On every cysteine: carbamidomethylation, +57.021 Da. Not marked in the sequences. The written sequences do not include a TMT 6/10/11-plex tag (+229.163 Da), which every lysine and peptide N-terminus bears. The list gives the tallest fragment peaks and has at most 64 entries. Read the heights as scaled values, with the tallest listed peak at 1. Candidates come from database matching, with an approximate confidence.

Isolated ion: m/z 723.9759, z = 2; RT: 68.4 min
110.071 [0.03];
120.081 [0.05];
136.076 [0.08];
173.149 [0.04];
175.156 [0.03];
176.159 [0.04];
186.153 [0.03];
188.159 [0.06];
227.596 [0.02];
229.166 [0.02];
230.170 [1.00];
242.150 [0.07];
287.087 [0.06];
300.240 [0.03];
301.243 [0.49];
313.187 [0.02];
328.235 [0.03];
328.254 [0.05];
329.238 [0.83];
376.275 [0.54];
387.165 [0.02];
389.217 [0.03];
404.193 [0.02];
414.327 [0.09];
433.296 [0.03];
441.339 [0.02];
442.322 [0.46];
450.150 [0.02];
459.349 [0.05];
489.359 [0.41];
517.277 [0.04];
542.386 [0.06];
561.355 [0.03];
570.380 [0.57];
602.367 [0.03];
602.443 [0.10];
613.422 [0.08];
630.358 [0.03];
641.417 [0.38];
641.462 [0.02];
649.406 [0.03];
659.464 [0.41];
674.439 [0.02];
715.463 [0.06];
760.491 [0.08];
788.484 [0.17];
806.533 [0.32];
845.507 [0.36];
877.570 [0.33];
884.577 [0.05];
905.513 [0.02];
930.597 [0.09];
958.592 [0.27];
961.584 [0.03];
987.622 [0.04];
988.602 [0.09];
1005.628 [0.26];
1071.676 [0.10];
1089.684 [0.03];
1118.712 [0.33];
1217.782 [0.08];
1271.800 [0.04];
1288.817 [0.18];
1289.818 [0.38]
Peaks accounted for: y1 +K (376.275), y2 +L (489.359), y3 +I (602.443), y4 +G (659.464), y5 +F (806.533), y6 +A (877.570), y7 +Q (1005.628), y8 +I (1118.712), b1 +V (329.238), b2 +I (442.322), b3 +Q (570.380), b4 +A (641.417), b5 +F (788.484), b6 +G (845.507), b7 +I (958.592), b8 +L (1071.676), y7-NH3 (988.602), a1 (301.243), a2 (414.327), a3 (542.386), a4 (613.422), a5 (760.491), a7 (930.597), precursor-NH3²⁺ (715.463), internal-IQ (242.150), internal-IQA (313.187), internal-AFGI (389.217), internal-QAFG (404.193), immonium F (120.081), cleaved tag (230.170)
Likeliest peptide: VIQAFGILK
Probability correct: 99%
Modifications: only the fixed ones | Precursor error: -0.2 ppm | Matched intensity: 83% | Protein's organism: Mus musculus | Precursor neutral mass: 1445.937 Da | Cleavage: one end was not made by the enzyme | Residues whose order the peaks leave open: none

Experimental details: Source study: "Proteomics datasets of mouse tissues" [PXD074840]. The sample was prepared from Mus musculus. Experimental condition: strain: C57BL/6N; sex: male and female mixed in TMT set. Cleavage enzyme: trypsin. Note that the data were acquired on Orbitrap Exploris 240 with HCD fragmentation.